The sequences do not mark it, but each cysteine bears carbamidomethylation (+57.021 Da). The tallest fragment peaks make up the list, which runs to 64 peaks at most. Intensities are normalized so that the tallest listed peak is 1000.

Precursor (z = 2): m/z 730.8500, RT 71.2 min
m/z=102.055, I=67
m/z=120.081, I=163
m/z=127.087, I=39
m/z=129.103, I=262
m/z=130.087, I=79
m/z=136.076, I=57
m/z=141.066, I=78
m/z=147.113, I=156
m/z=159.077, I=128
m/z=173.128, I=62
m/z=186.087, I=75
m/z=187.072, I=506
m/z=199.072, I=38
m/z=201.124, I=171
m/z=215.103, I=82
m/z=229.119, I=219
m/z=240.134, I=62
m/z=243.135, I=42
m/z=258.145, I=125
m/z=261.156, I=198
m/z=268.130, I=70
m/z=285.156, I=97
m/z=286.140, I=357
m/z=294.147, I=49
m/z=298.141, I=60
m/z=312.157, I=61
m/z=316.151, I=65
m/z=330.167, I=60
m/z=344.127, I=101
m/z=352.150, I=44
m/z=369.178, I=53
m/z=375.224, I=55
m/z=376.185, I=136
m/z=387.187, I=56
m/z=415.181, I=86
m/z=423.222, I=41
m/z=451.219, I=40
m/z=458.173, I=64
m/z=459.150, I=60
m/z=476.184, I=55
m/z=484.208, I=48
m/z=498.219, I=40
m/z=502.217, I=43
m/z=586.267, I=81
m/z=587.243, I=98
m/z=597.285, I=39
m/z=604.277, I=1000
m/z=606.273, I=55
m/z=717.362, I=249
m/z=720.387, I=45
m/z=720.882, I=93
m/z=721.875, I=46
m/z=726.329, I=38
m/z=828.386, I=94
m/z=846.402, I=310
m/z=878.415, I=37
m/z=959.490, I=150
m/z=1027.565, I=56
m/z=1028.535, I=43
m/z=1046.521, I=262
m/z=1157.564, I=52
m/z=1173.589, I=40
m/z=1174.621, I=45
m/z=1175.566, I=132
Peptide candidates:
- GEVESIELPMDNK (prob. 99%)
PTMs: none
Formula: C61H101N15O24S
Precursor mass error: -0.7 ppm
Explained intensity: 77%
Species: Homo sapiens
Observed mass: 1459.685 Da
Order not shown by the fragments: G1-E2, P9-M10
What each peak is: 147.113 (y1+ +K), 261.156 (y2+ +N), 376.185 (y3+ +D), 604.277 (y5+ +PM), 717.362 (y6+ +L), 846.402 (y7+ +E), 959.490 (y8+ +I), 1046.521 (y9+ +S), 1175.566 (y10+ +E), 187.072 (b2+ +GE), 286.140 (b3+ +V), 415.181 (b4+ +E), 502.217 (b5+ +S), 129.103 (y1-H2O+), 130.087 (y1-NH3+), 586.267 (y5-H2O+), 828.386 (y7-H2O+), 1157.564 (y10-H2O+), 268.130 (b3-H2O+), 484.208 (b5-H2O+), 597.285 (b6-H2O+), 726.329 (b7-H2O+), 159.077 (a2+), 258.145 (a3+), 387.187 (a4+), 173.128 (internal SI-CO), 201.124 (internal SI), 229.119 (internal EV), 243.135 (internal IE), 298.141 (internal VES-H2O), 312.157 (internal ESI-H2O), 316.151 (internal VES), 330.167 (internal ESI), 344.127 (internal PMD), 458.173 (internal PMDN), 102.055 (E immonium)

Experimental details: The sample is from Homo sapiens. Recorded for this sample: method: label-free. Peptides were fragmented with HCD.